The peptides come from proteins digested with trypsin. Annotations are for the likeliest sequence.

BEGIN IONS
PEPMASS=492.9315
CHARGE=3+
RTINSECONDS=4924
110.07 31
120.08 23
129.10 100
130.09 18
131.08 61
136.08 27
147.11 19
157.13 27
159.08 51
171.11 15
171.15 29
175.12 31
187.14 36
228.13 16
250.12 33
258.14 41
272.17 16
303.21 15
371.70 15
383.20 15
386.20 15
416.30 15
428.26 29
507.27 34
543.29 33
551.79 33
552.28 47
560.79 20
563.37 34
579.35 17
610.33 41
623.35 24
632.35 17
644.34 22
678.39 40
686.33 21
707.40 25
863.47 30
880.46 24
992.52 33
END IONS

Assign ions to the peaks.
120.08	imm. F
131.08	a2+
159.08	b2+
171.11	int AV
175.12	y1+
228.13	int VQ
258.14	b3+
303.21	y2+
416.30	y3+
551.79	y9-H2O++
552.28	y9-NH3++
560.79	y9++
563.37	y4+
610.33	y10++
678.39	y5+
863.47	y7+
992.52	y8+

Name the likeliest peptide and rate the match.
SAVVQEGQN(deam)FLKR (prob. 0.99)